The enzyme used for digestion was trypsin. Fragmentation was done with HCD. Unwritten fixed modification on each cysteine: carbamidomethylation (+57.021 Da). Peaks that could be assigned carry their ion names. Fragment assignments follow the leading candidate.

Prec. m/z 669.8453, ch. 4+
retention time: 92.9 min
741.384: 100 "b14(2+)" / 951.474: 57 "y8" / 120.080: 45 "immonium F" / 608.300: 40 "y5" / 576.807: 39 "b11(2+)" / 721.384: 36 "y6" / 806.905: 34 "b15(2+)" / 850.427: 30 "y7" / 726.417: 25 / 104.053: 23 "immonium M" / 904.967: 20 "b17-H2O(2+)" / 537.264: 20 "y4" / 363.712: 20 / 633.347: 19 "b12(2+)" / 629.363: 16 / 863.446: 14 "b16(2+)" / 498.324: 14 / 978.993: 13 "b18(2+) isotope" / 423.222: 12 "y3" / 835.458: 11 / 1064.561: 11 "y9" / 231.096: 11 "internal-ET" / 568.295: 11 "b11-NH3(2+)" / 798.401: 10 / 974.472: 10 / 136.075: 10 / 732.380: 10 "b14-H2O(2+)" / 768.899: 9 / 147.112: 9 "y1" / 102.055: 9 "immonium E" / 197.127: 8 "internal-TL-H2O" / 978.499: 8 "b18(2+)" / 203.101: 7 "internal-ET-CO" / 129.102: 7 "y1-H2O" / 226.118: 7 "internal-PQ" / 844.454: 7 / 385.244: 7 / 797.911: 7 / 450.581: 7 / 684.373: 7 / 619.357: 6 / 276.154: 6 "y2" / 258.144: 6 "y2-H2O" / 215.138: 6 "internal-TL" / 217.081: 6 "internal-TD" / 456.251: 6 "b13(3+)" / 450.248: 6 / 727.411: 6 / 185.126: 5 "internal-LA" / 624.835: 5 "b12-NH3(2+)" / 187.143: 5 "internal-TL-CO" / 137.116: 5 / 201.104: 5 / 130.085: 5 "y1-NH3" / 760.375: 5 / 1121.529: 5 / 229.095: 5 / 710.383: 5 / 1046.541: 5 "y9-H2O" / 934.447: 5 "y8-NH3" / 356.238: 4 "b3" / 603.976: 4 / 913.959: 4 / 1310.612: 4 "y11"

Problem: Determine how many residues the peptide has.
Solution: The peptide is 24 residues long.

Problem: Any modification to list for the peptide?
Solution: None to report.

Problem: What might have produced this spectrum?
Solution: RKAPQETLNGGITDMLTELANFEK, probability 99%